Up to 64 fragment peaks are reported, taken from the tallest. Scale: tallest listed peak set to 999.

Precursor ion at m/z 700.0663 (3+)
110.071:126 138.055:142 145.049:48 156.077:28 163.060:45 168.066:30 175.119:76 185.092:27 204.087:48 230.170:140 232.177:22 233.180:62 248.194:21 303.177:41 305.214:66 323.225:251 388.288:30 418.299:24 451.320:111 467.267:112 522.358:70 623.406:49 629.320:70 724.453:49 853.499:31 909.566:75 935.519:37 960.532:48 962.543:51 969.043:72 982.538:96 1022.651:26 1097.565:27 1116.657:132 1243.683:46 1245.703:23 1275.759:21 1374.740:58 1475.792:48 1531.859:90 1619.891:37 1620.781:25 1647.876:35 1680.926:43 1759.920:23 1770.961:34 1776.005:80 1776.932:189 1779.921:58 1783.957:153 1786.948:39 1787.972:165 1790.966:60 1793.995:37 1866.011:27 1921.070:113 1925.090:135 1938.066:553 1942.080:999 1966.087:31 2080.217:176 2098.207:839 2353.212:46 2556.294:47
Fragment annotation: {"y1": 451.320, "y2": 522.358, "y3": 623.406, "y4": 724.453, "y5": 853.499, "y6": 982.538, "y7": 1097.565, "b4": 1116.657, "b5": 1245.703, "b6": 1374.740, "b7": 1475.792, "b9": 1647.876, "tag ion": 305.214}
Assignment: (tmtpro)-TK(tmtpro)YDEETTAK(tmtpro)
ID confidence: 0.90
PTMs: a TMTpro tag on the N-terminus, a TMTpro tag on K2 and a TMTpro tag on K10; Chemical formula: C74[13C]21H155N15[15N]6O30; Share of listed intensity explained: 12%; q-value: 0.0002

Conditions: The sample material stems from Rattus norvegicus. Recorded for this sample: material: hippocampus; time: young adult (8 weeks old at start); tmt mix: ethanol gavage and water gavage rats; fraction: 2. Proteins were subjected to digestion with trypsin. The data come from Q Exactive HF.